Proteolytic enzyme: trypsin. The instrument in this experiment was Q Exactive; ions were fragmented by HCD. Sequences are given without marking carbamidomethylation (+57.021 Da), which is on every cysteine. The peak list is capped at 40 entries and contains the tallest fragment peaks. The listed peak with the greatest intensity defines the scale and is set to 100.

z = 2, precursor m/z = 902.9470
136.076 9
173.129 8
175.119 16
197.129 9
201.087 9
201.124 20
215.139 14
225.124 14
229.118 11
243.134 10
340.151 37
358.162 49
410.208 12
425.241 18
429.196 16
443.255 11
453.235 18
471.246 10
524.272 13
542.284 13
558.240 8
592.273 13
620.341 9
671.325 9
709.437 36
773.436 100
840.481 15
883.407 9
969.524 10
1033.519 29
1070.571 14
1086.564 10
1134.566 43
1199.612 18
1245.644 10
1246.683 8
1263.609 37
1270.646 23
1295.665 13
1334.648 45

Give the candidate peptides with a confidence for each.
ELDIAETEMPGLM[Oxidation]ALR 99%

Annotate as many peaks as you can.
175.119 -> y1; 773.436 -> y7; 1033.519 -> y9; 1134.566 -> y10; 1263.609 -> y11; 1334.648 -> y12; 243.134 -> b2; 358.162 -> b3; 471.246 -> b4; 542.284 -> b5; 671.325 -> b6; 709.437 -> y7-CH4SO; 840.481 -> y8-CH4SO; 969.524 -> y9-CH4SO; 1070.571 -> y10-CH4SO; 1199.612 -> y11-CH4SO; 1270.646 -> y12-CH4SO; 225.124 -> b2-H2O; 340.151 -> b3-H2O; 453.235 -> b4-H2O; 524.272 -> b5-H2O; 883.407 -> b8-H2O; 215.139 -> a2; 201.087 -> internal AE; 201.124 -> internal LD-CO; 229.118 -> internal LD; 429.196 -> internal DIAE